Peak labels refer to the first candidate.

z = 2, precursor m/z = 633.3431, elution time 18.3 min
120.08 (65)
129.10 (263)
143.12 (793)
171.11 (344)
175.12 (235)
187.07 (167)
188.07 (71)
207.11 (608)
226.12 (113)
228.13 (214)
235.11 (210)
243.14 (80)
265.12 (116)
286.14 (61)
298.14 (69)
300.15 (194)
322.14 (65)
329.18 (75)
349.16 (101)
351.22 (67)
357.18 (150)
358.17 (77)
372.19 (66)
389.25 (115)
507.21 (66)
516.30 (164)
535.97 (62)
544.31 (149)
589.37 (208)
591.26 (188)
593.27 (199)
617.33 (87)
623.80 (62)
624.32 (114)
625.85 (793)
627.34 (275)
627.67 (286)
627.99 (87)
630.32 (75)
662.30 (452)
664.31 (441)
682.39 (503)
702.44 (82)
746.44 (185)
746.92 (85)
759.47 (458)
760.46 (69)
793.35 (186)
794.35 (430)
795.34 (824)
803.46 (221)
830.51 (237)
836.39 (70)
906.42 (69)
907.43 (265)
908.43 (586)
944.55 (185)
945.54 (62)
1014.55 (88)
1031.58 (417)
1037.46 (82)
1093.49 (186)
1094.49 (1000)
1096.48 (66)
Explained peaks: y4 389.25, y6 589.37, y7 702.44, y8 759.47, y9 830.51, y10 944.55, y11 1031.58, y11^2 516.30, b2 235.11, b3 322.14, b5 507.21, y1-H2O 129.10, y11-NH3 1014.55, a2 207.11, int(IGG) 228.13, immonium F 120.08
Possible identities:
#1 SFSNAGLSIGGKK (90%)
Chemical formula: C55H92N16O18 | Backbone bonds with an ion: 7 of 12 | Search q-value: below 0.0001 | Protein match: Alpha-1,3-galactosidase B (glaB, B2UNU8) | Residues: 91-103 | Organism: Akkermansia muciniphila | Measured neutral mass: 1264.672 Da | Order taken from the database: S1-F2, S8-I9, G10-K13

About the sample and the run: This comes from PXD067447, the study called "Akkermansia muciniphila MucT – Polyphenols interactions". Sample origin: Akkermansia muciniphila ATCC BAA-835. Conditions of this sample: strain: MucT (ATCC BAA-835); material: cells; medium: basal medium; treatment: vehicle control; time: 21 h. Protease: trypsin. MS/MS on Orbitrap Exploris 480, fragmentation by HCD.